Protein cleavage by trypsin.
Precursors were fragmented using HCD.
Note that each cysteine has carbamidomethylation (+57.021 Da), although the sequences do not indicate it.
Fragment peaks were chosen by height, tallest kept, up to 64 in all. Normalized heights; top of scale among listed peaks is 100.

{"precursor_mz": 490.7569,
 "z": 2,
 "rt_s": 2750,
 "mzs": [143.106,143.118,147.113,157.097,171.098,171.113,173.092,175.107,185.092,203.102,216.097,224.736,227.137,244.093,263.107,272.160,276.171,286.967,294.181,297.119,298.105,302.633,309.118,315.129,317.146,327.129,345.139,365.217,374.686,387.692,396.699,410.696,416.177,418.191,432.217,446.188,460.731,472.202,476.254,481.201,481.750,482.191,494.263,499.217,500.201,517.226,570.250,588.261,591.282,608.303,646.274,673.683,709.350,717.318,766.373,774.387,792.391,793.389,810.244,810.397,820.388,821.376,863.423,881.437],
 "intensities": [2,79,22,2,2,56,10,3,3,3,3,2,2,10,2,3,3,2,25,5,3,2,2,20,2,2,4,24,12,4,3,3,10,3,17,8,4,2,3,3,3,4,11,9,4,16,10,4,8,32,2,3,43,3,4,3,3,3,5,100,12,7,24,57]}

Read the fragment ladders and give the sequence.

Precursor m/z = 490.7569, charge = 2+, neutral mass = 979.499 Da.

y series from the C-terminal end, starting value H2O + H+ (19.018):
y1 147.113: +128.095 = K
y2 294.181: +147.068 = F
y3 365.217: +71.036 = A
y4 494.263: +129.046 = E
y5 608.303: +114.040 = N
y6 709.350: +101.047 = T
y7 810.397: +101.047 = T
y8 881.437: +71.040 = A
Interval from the last y ion to the full peptide (MH+): 99.07 = V

b ions: N-terminus first, starting mass one proton (1.007):
b2 171.113: +170.106 = perhaps A + V, or G + L/I (order unknown)
b3 272.160: +101.047 = T

VATTNEAFK matches; calculated mass 979.497 Da.

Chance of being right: 99%
Ion assignments: 147.113 (y1), 294.181 (y2), 365.217 (y3), 494.263 (y4), 608.303 (y5), 709.350 (y6), 810.397 (y7), 881.437 (y8), 171.113 (b2), 272.160 (b3), 276.171 (y2-H2O), 476.254 (y4-H2O), 591.282 (y5-NH3), 792.391 (y7-H2O), 396.699 (y7-H2O²⁺), 863.423 (y8-H2O), 432.217 (y8-H2O²⁺), 143.118 (a2), 481.750 (parent-H2O²⁺), 173.092 (internal-AT), 175.107 (internal-TT-CO), 185.092 (internal-TT-H2O), 203.102 (internal-TT), 216.097 (internal-TN), 244.093 (internal-NE), 297.119 (internal-NEA-H2O), 315.129 (internal-NEA), 317.146 (internal-TTN), 327.129 (internal-TNE-H2O), 345.139 (internal-TNE), 416.177 (internal-TNEA), 446.188 (internal-TTNE), 793.389 (y7-H2O M+1)